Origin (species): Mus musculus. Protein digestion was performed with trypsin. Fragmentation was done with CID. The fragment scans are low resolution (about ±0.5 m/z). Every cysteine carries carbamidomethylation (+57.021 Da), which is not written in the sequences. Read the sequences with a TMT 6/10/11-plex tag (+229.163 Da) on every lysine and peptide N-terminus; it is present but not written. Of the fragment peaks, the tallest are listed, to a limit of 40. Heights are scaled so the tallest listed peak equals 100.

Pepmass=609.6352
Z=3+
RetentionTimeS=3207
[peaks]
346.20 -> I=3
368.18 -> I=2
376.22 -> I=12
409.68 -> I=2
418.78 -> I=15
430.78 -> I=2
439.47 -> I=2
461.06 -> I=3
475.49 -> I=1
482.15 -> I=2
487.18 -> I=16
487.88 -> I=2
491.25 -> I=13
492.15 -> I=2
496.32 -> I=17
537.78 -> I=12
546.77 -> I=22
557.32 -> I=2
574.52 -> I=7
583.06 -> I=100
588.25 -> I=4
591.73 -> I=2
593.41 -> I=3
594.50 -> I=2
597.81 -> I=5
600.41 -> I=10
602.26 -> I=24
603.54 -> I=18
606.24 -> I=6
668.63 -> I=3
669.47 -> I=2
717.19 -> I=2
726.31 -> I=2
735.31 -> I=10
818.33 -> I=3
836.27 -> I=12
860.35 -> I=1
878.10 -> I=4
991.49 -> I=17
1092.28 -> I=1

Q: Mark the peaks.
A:
  376.22 y1
  491.25 y2
  606.24 y3
  735.31 y4
  836.27 y5
  418.78 y5^2
  991.49 b7
  496.32 b7^2
  546.77 b8^2
  726.31 b11^2
  588.25 y3-18
  818.33 y5-18
  487.18 b7-18^2
  537.78 b8-18^2
  602.26 b9-18^2
  603.54 precursor-18^3
  492.15 y2+i

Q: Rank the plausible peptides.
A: DTTEDSITEDDK
Assignment confidence: high, 99%

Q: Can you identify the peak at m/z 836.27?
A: m/z 836.27 is y5: the last 5 residues (TEDDK), charge 1+.

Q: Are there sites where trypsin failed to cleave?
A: None.

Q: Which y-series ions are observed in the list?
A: y1, y2, y3, y4 and y5.